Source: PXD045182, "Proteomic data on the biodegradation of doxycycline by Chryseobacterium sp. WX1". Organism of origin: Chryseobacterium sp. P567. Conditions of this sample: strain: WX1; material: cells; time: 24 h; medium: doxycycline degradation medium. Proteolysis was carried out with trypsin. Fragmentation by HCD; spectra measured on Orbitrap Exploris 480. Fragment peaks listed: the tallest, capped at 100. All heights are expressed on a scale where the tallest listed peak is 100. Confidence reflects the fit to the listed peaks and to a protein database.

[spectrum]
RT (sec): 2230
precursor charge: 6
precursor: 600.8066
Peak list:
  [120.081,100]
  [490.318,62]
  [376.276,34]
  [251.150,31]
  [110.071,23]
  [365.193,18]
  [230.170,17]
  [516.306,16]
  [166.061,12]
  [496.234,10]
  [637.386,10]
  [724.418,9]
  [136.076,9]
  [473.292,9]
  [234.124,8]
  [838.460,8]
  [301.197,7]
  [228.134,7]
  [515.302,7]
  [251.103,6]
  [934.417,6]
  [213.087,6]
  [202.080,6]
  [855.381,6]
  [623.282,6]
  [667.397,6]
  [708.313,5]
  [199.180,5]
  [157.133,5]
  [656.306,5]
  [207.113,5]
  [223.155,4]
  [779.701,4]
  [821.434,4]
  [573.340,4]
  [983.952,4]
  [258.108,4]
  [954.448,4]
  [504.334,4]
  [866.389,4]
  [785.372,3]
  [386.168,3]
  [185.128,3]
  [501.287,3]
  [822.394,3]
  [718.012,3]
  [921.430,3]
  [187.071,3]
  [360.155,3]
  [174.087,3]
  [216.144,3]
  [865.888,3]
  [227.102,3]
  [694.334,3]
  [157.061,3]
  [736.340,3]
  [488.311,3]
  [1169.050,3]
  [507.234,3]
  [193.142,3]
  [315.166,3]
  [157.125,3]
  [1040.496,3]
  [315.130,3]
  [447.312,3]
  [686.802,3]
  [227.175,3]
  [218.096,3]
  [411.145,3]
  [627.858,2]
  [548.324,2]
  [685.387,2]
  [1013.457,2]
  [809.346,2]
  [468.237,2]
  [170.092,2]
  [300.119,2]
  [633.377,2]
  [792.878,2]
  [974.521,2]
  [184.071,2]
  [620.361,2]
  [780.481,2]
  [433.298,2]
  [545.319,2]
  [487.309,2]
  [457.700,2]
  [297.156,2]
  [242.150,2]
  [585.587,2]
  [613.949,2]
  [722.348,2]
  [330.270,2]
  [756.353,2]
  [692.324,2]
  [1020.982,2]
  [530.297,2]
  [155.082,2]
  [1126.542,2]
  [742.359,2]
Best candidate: IHNMPDFVYFNHSQHVIAGEQAIINSFNK[TMT6plex] [99%]
Precursor error: -0.6 ppm
Matched intensity: 71%
Bond coverage: 17 of 28
Residues whose order the peaks leave open: I1-H2, P5-D6, Y9-Q14, A18-E20, A22-I24
Assignments: 120.081 -> Imm-F, 490.318 -> y2, 376.276 -> y1, 251.150 -> b2, 110.071 -> Imm-H, 365.193 -> b3, 230.170 -> cleaved tag, 496.234 -> b4, 637.386 -> y3, 724.418 -> y4, 136.076 -> Imm-Y, 473.292 -> y2-NH3, 838.460 -> y5, 228.134 -> int IN, 934.417 -> b15++, 213.087 -> int PD, 855.381 -> b7, 623.282 -> b15+++, 708.313 -> b6, 199.180 -> int II-CO, 157.133 -> int IA-CO, 656.306 -> b16+++, 223.155 -> a2, 779.701 -> b20+++, 821.434 -> y5-NH3, 983.952 -> b16++, 258.108 -> int EQ, 954.448 -> b8, 866.389 -> b14++ 13C, 386.168 -> int AGEQ, 185.128 -> int IA, 822.394 -> b21+++, 187.071 -> int GE, 360.155 -> int PDF, 865.888 -> b14++, 1169.050 -> b20++, 315.166 -> int INS, 1040.496 -> b17++, 315.130 -> int GEQ, 227.175 -> int II, 468.237 -> a4, 620.361 -> y3-NH3, 297.156 -> int INS-H2O, 242.150 -> int IAG